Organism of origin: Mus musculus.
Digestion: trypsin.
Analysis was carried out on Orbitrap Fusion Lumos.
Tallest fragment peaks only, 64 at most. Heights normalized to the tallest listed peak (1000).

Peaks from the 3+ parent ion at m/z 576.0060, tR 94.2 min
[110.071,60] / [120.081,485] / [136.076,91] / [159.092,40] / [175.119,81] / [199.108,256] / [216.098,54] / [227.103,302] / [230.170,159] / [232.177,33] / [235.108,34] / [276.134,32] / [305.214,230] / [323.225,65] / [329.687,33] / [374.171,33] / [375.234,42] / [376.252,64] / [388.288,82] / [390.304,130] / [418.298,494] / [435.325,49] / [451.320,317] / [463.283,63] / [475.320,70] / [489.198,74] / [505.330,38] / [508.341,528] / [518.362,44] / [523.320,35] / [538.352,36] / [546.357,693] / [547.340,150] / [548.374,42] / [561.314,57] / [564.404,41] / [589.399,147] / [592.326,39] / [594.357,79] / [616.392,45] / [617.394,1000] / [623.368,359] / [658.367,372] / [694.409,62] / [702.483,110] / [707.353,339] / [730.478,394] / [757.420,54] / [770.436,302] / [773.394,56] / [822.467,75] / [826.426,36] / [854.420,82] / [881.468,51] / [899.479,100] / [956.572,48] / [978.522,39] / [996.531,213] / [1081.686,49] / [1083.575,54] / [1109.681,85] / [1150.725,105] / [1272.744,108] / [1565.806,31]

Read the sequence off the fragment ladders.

The 3+ precursor ion, m/z 576.0060, has neutral mass 1724.996 Da.

y ladder (C-terminus first), start = water + proton (19.018):
y1 451.320: +432.302 = K(+304.21)
y2 508.341: +57.021 = G
y3 623.368: +115.027 = D
y4 770.436: +147.068 = F
y5 899.479: +129.043 = E
y6 996.531: +97.052 = P
Interval from the last y ion to the full peptide (MH+): 729.47 = a gap of unknown composition

b ions, from the N-terminus, starting at a proton (1.007):
b1 418.298: +417.291 = L/I with the terminal +304.21
b2 546.357: +128.059 = Q
b3 617.394: +71.037 = A
b4 730.478: +113.084 = L/I
b6 956.572: +226.094 = a gap that could be E + P

The sequence assigned to this spectrum is (tmtpro)-IQALPEFDGK(tmtpro), and its computed mass is 1724.996 Da. Telling L from I takes more than these masses.

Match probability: 0.99
Annotation:
- y1, 451.32
- y2, 508.34
- y3, 623.37
- y4, 770.44
- y5, 899.48
- y6, 996.53
- b1, 418.30
- b2, 546.36
- b3, 617.39
- b4, 730.48
- b6, 956.57
- y5-H2O, 881.47
- y6-H2O, 978.52
- a1, 390.30
- a2, 518.36
- a3, 589.40
- a4, 702.48
- internal PE-CO, 199.11
- internal PE, 227.10
- internal PEF, 374.17
- internal PEFD, 489.20
- imm. F, 120.08
- whole tag, 305.21